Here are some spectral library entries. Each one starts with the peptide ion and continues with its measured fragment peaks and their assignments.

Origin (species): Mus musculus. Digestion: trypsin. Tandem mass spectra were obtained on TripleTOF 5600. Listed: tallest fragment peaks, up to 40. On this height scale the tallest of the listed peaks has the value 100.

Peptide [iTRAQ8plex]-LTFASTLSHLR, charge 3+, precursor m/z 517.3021
mz = 501.332, int = 100, annotation = b2-18
mz = 418.291, int = 92, annotation = b1
mz = 512.294, int = 71, annotation = y4
mz = 519.339, int = 60, annotation = b2
mz = 625.381, int = 55, annotation = y5
mz = 813.459, int = 46, annotation = y7
mz = 175.119, int = 46, annotation = y1
mz = 726.427, int = 41, annotation = y6
mz = 884.496, int = 40, annotation = y8
mz = 201.183, int = 35
mz = 666.411, int = 31, annotation = b3
mz = 305.215, int = 31, annotation = cleaved tag
mz = 110.071, int = 31, annotation = imm(H)
mz = 418.310, int = 29
mz = 475.314, int = 29
mz = 225.099, int = 27, annotation = internal SH
mz = 338.180, int = 22, annotation = internal LSH
mz = 153.109, int = 21
mz = 203.184, int = 21
mz = 319.172, int = 20
mz = 145.099, int = 19
mz = 288.203, int = 19, annotation = y2
mz = 304.227, int = 19
mz = 323.220, int = 18
mz = 147.111, int = 17
mz = 425.259, int = 17, annotation = y3
mz = 648.410, int = 17, annotation = b3-18
mz = 408.234, int = 16, annotation = y3-17
mz = 866.487, int = 15, annotation = y8-18
mz = 221.128, int = 15
mz = 638.417, int = 15, annotation = a3
mz = 495.267, int = 15, annotation = y4-17
mz = 145.108, int = 14
mz = 143.100, int = 14
mz = 251.149, int = 14, annotation = internal HL
mz = 219.188, int = 14
mz = 221.198, int = 13
mz = 141.095, int = 13
mz = 907.524, int = 12, annotation = b6-18
mz = 737.458, int = 12, annotation = b4
Probability: 99%

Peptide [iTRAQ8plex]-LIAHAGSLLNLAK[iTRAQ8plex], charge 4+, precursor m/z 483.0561
mz = 451.312, int = 100, annotation = y1
mz = 602.416, int = 94, annotation = b3
mz = 110.069, int = 52, annotation = imm(H)
mz = 418.290, int = 44, annotation = b1
mz = 522.350, int = 42, annotation = y2
mz = 1078.611, int = 42
mz = 531.384, int = 40, annotation = b2
mz = 201.187, int = 37
mz = 954.553, int = 34, annotation = b7
mz = 434.269, int = 34, annotation = b6^2
mz = 468.789, int = 29, annotation = b7-18^2
mz = 160.089, int = 27
mz = 305.206, int = 26
mz = 525.320, int = 26, annotation = b8-18^2
mz = 860.504, int = 23
mz = 203.183, int = 23
mz = 370.240, int = 23, annotation = b4^2
mz = 1078.604, int = 23
mz = 1274.718, int = 23
mz = 1007.575, int = 21
mz = 201.172, int = 21
mz = 219.198, int = 21
mz = 405.760, int = 21, annotation = b5^2
mz = 468.765, int = 21
mz = 860.483, int = 21
mz = 141.098, int = 19
mz = 451.343, int = 18
mz = 520.329, int = 18
mz = 381.230, int = 16
mz = 635.421, int = 16
mz = 832.517, int = 16
mz = 304.213, int = 15
mz = 188.103, int = 14
mz = 205.194, int = 14
mz = 143.099, int = 13
mz = 444.296, int = 13
mz = 504.296, int = 13
mz = 601.423, int = 13
mz = 200.170, int = 13
mz = 221.198, int = 13
Probability: 99%

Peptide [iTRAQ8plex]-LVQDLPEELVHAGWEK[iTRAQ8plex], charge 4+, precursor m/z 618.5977
mz = 418.295, int = 100, annotation = b1
mz = 201.184, int = 50
mz = 760.447, int = 49, annotation = b4
mz = 661.218, int = 45
mz = 517.362, int = 43, annotation = b2
mz = 143.105, int = 32
mz = 323.221, int = 32
mz = 110.071, int = 30, annotation = imm(H)
mz = 219.194, int = 30
mz = 760.468, int = 29
mz = 1598.842, int = 28, annotation = y11
mz = 469.229, int = 28, annotation = internal LPEE
mz = 356.141, int = 28, annotation = internal PEE
mz = 305.212, int = 27, annotation = cleaved tag
mz = 451.312, int = 26, annotation = y1
mz = 823.470, int = 26, annotation = y4
mz = 760.428, int = 24
mz = 472.176, int = 23
mz = 160.087, int = 21
mz = 175.122, int = 21
mz = 136.075, int = 21
mz = 147.110, int = 19
mz = 1031.533, int = 19
mz = 580.371, int = 18, annotation = y2
mz = 317.177, int = 18
mz = 390.301, int = 17, annotation = a1
mz = 199.108, int = 17
mz = 227.103, int = 17
mz = 244.098, int = 17
mz = 804.479, int = 16
mz = 776.394, int = 16
mz = 1031.572, int = 15, annotation = y6
mz = 568.295, int = 14, annotation = internal PEELV
mz = 736.353, int = 13
mz = 237.137, int = 13
mz = 145.109, int = 13
mz = 203.184, int = 13
mz = 221.184, int = 13
mz = 143.097, int = 12
mz = 153.109, int = 12
Probability: 99%

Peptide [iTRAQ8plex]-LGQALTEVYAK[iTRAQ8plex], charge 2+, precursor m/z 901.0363
mz = 418.298, int = 100, annotation = b1
mz = 1496.862, int = 75
mz = 603.371, int = 69, annotation = b3
mz = 201.183, int = 62
mz = 1017.588, int = 53, annotation = b7
mz = 451.310, int = 50, annotation = y1
mz = 219.194, int = 45
mz = 1383.795, int = 37, annotation = y10
mz = 522.364, int = 36, annotation = y2
mz = 787.504, int = 36, annotation = b5
mz = 685.426, int = 32, annotation = y3
mz = 674.401, int = 32, annotation = b4
mz = 451.335, int = 32
mz = 1116.657, int = 30, annotation = b8
mz = 143.106, int = 29
mz = 1496.922, int = 29
mz = 1497.834, int = 28
mz = 674.430, int = 27
mz = 1116.700, int = 26
mz = 305.218, int = 26
mz = 205.191, int = 25
mz = 1497.890, int = 23
mz = 141.098, int = 22
mz = 223.202, int = 22
mz = 999.568, int = 22, annotation = b7-18
mz = 1127.645, int = 21, annotation = y7
mz = 870.554, int = 20
mz = 1198.691, int = 19, annotation = y8
mz = 390.300, int = 18, annotation = a1
mz = 221.198, int = 18
mz = 1191.548, int = 18
mz = 355.164, int = 17
mz = 1366.787, int = 17
mz = 475.322, int = 17, annotation = b2
mz = 787.478, int = 17
mz = 1017.623, int = 17
mz = 1383.760, int = 17
mz = 784.485, int = 16, annotation = y4
mz = 1350.754, int = 15, annotation = b10
mz = 203.179, int = 14
Probability: 99%

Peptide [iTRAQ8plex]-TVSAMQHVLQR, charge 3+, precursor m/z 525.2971
mz = 160.089, int = 100
mz = 110.072, int = 54, annotation = imm(H)
mz = 201.183, int = 47
mz = 652.391, int = 46, annotation = y5
mz = 515.332, int = 44, annotation = y4
mz = 175.118, int = 42, annotation = y1
mz = 145.104, int = 35
mz = 592.359, int = 32, annotation = b3
mz = 663.395, int = 29, annotation = b4
mz = 219.194, int = 29
mz = 416.265, int = 28, annotation = y3
mz = 420.237, int = 28
mz = 574.357, int = 28, annotation = b3-18
mz = 162.095, int = 27
mz = 518.325, int = 27
mz = 406.256, int = 27, annotation = b1
mz = 136.076, int = 27
mz = 203.184, int = 25
mz = 620.323, int = 24
mz = 221.197, int = 24
mz = 147.110, int = 23
mz = 305.210, int = 23, annotation = cleaved tag
mz = 388.252, int = 23
mz = 725.334, int = 22
mz = 143.102, int = 21
mz = 1147.594, int = 21
mz = 323.222, int = 20
mz = 437.757, int = 20
mz = 645.383, int = 20, annotation = b4-18
mz = 305.208, int = 20
mz = 362.232, int = 19
mz = 780.441, int = 19, annotation = y6
mz = 288.205, int = 19
mz = 794.448, int = 19, annotation = b5
mz = 317.204, int = 19
mz = 505.324, int = 16, annotation = b2
mz = 249.098, int = 16
mz = 509.344, int = 16
mz = 631.408, int = 16
mz = 562.279, int = 16
Probability: 99%